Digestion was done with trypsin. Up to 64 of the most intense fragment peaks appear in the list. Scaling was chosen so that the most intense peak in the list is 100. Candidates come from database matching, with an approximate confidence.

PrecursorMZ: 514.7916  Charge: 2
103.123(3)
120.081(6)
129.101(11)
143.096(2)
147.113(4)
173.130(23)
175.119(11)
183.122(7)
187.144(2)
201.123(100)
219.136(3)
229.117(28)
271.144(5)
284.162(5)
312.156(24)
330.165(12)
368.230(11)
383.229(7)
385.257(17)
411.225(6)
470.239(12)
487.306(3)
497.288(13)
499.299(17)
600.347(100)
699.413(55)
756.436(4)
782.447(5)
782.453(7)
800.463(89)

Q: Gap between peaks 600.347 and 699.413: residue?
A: The gap is 99.066, which matches valine (V), residue mass 99.068.

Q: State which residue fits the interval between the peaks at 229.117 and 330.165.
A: The step is 101.048; threonine (T) has residue mass 101.048 and matches it.

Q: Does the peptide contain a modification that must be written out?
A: No, nothing to report.

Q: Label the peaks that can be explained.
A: 175.119 is y1, 385.257 is y3, 499.299 is y4, 600.347 is y5, 699.413 is y6, 800.463 is y7, 229.117 is b2, 330.165 is b3, 368.230 is y3-NH3, 782.453 is y7-H2O, 312.156 is b3-H2O, 411.225 is b4-H2O, 201.123 is a2

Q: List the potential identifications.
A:
* DLTVTNPLR (prob. 0.99)